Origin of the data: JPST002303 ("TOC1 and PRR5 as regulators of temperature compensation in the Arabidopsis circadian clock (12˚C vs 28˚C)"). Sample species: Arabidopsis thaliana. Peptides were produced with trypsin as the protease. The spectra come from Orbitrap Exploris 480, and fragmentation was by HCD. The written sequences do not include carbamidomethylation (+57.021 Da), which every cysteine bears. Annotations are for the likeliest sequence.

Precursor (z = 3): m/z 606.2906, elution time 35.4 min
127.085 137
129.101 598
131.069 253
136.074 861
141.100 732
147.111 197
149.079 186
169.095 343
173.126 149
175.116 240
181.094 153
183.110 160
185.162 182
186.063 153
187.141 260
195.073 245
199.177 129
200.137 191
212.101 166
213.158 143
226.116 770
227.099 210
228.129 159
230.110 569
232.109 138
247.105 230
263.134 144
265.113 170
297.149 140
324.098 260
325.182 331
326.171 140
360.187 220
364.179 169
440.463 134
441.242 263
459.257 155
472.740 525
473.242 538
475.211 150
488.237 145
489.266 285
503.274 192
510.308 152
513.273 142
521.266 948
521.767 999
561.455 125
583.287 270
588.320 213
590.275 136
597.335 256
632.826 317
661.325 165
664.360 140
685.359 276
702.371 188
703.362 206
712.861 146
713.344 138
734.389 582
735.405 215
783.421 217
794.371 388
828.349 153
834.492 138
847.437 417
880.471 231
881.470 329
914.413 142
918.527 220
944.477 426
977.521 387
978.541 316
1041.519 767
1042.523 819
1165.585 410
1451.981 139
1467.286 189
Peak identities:
136.074: Imm-Y
175.116: y1
212.101: b2-H2O
230.110: b2
510.308: y4
583.287: y10(2+)
597.335: y5
632.826: y11(2+)
734.389: y6
794.371: y13(2+)
918.527: y8
1165.585: y10
Assignment: TQYCVSCAIHSHVVR
How sure: 99%
Not ruled out: none in contention
Modified residues: only the fixed ones
Formula: C76H121N25O23S2
Theoretical neutral mass: 1815.8509 Da
Precursor mass error: -0.5 ppm
Observed mass: 1815.850 Da
Residues whose order the peaks leave open: T1-Q2, Y3-C4, S6-C7, A8-I9, H12-V14